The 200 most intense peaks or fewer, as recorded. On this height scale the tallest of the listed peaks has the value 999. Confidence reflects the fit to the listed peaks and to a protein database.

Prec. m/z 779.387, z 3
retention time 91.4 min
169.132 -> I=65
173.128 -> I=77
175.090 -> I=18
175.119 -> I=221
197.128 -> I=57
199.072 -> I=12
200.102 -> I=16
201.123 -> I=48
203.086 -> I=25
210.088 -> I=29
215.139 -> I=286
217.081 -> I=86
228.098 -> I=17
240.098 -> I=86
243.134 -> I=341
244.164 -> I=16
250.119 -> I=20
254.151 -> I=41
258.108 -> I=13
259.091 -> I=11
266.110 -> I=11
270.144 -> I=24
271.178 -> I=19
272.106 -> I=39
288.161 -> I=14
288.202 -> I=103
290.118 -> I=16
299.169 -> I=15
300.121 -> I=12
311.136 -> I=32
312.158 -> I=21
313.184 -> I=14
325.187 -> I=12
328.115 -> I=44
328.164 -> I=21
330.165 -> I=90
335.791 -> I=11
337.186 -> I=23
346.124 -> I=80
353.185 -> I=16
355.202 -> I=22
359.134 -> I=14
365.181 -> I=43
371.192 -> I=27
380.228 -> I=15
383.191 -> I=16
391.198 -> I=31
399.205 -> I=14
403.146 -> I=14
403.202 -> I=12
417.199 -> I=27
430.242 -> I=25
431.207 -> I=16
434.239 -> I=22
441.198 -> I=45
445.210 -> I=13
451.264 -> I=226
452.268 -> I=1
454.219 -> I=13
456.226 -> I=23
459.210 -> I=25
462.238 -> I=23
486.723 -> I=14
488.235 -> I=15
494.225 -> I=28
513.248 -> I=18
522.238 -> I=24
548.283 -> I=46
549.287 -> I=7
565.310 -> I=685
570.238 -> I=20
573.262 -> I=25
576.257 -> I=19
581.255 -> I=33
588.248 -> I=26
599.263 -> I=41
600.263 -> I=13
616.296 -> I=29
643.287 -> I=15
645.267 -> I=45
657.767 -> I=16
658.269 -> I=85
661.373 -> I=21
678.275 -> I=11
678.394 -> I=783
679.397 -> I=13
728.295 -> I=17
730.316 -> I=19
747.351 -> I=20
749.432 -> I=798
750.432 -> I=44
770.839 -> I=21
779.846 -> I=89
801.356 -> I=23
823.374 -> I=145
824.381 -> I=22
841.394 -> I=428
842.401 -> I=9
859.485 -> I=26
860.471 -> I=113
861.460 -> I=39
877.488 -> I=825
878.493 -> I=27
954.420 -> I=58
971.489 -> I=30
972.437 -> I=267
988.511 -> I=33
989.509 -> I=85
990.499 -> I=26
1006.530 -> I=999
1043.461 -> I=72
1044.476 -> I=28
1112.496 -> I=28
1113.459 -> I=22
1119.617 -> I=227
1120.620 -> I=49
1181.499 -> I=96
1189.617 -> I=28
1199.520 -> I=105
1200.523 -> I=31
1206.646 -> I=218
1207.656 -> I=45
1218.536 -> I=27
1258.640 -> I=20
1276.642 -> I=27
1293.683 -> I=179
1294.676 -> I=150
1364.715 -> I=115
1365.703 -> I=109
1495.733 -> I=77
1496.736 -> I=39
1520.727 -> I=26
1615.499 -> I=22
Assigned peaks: 175.119 y1, 288.202 y2, 451.264 y3, 565.310 y4, 678.394 y5, 749.432 y6, 877.488 y7, 1006.530 y8, 1119.617 y9, 1206.646 y10, 1293.683 y11, 1364.715 y12, 1495.733 y13, 243.134 b2, 330.165 b3, 459.210 b4, 588.248 b5, 645.267 b6, 841.394 b8, 972.437 b9, 1043.461 b10, 271.178 y2-NH3, 434.239 y3-NH3, 548.283 y4-NH3, 661.373 y5-NH3, 860.471 y7-NH3, 988.511 y8-H2O, 989.509 y8-NH3, 1189.617 y10-NH3, 1276.642 y11-NH3, 312.158 b3-H2O, 441.198 b4-H2O, 570.238 b5-H2O, 823.374 b8-H2O, 954.420 b9-H2O, 1112.496 b11-H2O, 1199.520 b12-H2O, 215.139 a2, 169.132 internal-PV-CO, 173.128 internal-SL-CO, 175.090 internal-MA-CO, 197.128 internal-PV, 199.072 internal-ES-H2O, 200.102 internal-QA, 201.123 internal-SL, 203.086 internal-MA, 217.081 internal-ES, 240.098 internal-EQ-H2O, 254.151 internal-GPV, 258.108 internal-EQ, 259.091 internal-EE, 272.106 internal-MAS-H2O, 290.118 internal-MAS, 299.169 internal-AIN, 313.184 internal-QAI, 328.115 internal-ESE-H2O, 346.124 internal-ESE, 371.192 internal-LEQ, 383.191 internal-EGPV, 391.198 internal-INY, 399.205 internal-PVMA, 403.146 internal-SEEG, 417.199 internal-SSLE, 462.238 internal-AINY, 452.268 y3 iso1, 549.287 y4-NH3 iso1, 679.397 y5 iso1, 750.432 y6 iso1, 824.381 b8-H2O iso1, 842.401 b8 iso1, 878.493 y7 iso1, 1120.620 y9 iso1, 1200.523 b12-H2O iso1, 1207.656 y10 iso1, 1294.676 y11 iso1, 1496.736 y13 iso1
Call: LESEEGPVMASSLEQAINYLR (prob. 0.99)
PTMs: none
Calculated monoisotopic mass: 2335.1366 Da
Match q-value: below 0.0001
Source protein: Dihydrofolate reductase (SMACR_00145, A0A8S8ZHK4)
Order taken from the database: L1-E2, P7-V8

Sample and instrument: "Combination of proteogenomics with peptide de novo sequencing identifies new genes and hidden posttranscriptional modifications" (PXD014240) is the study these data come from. organism=Sordaria macrospora. The sample: strain: R19027 (wild type); genotype: wild type; genome: PRJNA391581; material: mycelium; time: 7 days; medium: BMM liquid medium; method: trypsin digestion, pH 8. Protease for the digest: trypsin.